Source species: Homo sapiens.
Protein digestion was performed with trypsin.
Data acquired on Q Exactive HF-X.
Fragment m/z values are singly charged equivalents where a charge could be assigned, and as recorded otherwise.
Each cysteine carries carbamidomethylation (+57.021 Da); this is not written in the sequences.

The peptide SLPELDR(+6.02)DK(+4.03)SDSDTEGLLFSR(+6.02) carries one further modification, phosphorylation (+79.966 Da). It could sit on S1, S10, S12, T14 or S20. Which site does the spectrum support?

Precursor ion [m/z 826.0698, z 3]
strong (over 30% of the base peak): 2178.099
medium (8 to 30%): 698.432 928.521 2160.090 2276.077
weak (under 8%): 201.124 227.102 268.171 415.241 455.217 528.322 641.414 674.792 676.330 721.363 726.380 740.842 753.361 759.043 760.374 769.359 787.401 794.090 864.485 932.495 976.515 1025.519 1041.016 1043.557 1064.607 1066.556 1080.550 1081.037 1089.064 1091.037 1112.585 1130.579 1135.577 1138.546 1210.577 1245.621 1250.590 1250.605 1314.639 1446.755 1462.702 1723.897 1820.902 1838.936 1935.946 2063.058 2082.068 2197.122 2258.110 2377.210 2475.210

Judged by y(10)+ at 1130.579 and y(11)+ at 1245.621, the fit is to S10 and not to S12. On the basis of y(8)+ at 928.521, y(9)+ at 1043.557 and y(10)+ at 1130.579, the site that fits is S10, not T14. The evidence from b(2)+ at 201.124, y(19)++ at 1138.546 and y(19)+ at 2276.077 fits S10 and not S1. Result: site S10, SLPELDR(+6.02)DK(+4.03)S(+79.97)DSDTEGLLFSR(+6.02).

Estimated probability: 95%
Peak labels: 201.124 is b(2)+ | 227.102 is internal PE | 268.171 is y(2)+ | 415.241 is y(3)+ | 455.217 is internal PELD | 528.322 is y(4)+ | 641.414 is y(5)+ | 698.432 is y(6)+ | 928.521 is y(8)+ | 932.495 is b(8)+ | 976.515 is y(17)-H3PO4++ | 1025.519 is y(9)-H2O+ | 1041.016 is y(18)-H3PO4++ | 1043.557 is y(9)+ | 1064.607 is b(9)+ | 1112.585 is y(10)-H2O+ | 1130.579 is y(10)+ | 1138.546 is y(19)++ | 1245.621 is y(11)+ | 1314.639 is y(12)-H3PO4+ | 1446.755 is y(13)-H3PO4+ | 1723.897 is y(15)-H3PO4+ | 1838.936 is y(16)-H3PO4+ | 2178.099 is y(19)-H3PO4+ | 2258.110 is y(19)-H2O+ | 2276.077 is y(19)+